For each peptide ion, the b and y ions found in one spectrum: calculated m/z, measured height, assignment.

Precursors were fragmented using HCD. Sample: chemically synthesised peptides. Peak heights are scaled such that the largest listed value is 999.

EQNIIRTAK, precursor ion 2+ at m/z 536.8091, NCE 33
926.505[188] b8; 855.468[36] b7;
815.510[999] y7; 754.421[51] b6;
701.467[357] y6; 588.383[932] y5;
485.235[48] b4; 475.299[409] y4;
472.288[169] y8(2+); 428.238[13] b7(2+);
408.259[116] y7(2+); 377.714[9] b6(2+);
372.151[173] b3; 351.237[38] y6(2+);
319.198[100] y3; 258.108[294] b2;
218.150[251] y2; 147.113[497] y1

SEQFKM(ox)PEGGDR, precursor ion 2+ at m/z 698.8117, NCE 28
1222.505[81] b11; 1052.483[235] y9;
993.435[47] b8; 905.415[292] y8;
777.320[460] y7; 767.339[337] b6;
655.296[63] y11(2+); 630.284[999] y6;
620.304[166] b5; 590.774[266] y10(2+);
526.745[123] y9(2+); 492.209[268] b4;
453.211[69] y8(2+); 404.189[177] y4;
345.140[389] b3; 217.082[139] b2;
175.119[202] y1

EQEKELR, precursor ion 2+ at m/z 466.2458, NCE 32
802.442[102] y6; 674.383[999] y5;
545.341[629] y4; 417.246[616] y3;
401.725[123] y6(2+); 288.203[904] y2;
273.174[103] y4(2+); 258.108[188] b2;
175.119[350] y1

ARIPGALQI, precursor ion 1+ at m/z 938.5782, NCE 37
807.484[126] b8; 711.440[78] y7;
679.425[180] b7; 598.356[742] y6;
341.230[390] b3; 260.160[173] y2;
228.146[999] b2

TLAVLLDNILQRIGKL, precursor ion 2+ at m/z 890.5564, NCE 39
1395.868[11] y12; 1282.784[30] y11;
1169.700[51] y10; 1066.651[9] b10;
1054.673[67] y9; 940.630[27] y8;
827.546[88] y7; 726.440[10] b7;
714.462[48] y6; 698.438[41] y12(2+);
586.404[49] y5; 498.329[24] b5;
430.302[15] y4; 385.245[164] b4;
317.218[48] y3; 286.176[916] b3;
260.197[47] y2; 215.139[999] b2;
132.102[28] y1

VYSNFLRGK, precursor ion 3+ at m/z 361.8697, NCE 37
821.463[99] y7; 734.431[117] y6;
620.388[275] y5; 473.319[341] y4;
360.235[156] y3; 310.698[25] y5(2+);
263.139[27] b2; 204.134[161] y2;
147.113[999] y1

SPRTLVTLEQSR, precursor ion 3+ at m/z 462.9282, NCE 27
997.568[18] b9; 868.525[76] b8;
832.452[27] y7; 755.441[316] b7;
733.384[527] y6; 654.393[494] b6;
650.373[24] y11(2+); 632.336[451] y5;
555.325[544] b5; 519.252[999] y4;
442.241[46] b4; 434.766[19] b8(2+);
390.210[353] y3; 378.224[110] b7(2+);
367.196[54] y6(2+); 341.193[9] b3;
327.700[44] b6(2+); 316.672[71] y5(2+);
278.166[45] b5(2+); 262.151[87] y2;
260.130[10] y4(2+); 221.624[7] b4(2+);
175.119[58] y1

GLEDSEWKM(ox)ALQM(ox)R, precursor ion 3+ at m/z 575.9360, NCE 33
1163.504[17] b10; 1095.544[53] y8;
909.464[147] y7; 817.336[17] b7;
778.348[979] y12(2+); 713.826[685] y11(2+);
656.313[469] y10(2+); 634.334[374] y5;
612.797[100] y9(2+); 563.297[270] y4;
548.276[369] y8(2+); 455.236[238] y7(2+);
450.213[497] y3; 391.188[19] y6(2+);
322.154[114] y2; 300.155[78] b3;
282.152[28] y4(2+); 175.119[129] y1;
171.113[999] b2

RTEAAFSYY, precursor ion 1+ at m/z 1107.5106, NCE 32
926.437[797] b8; 763.373[557] b7;
676.341[420] b6; 529.273[414] b5;
458.236[277] b4; 387.199[999] b3;
345.145[197] y2; 258.156[246] b2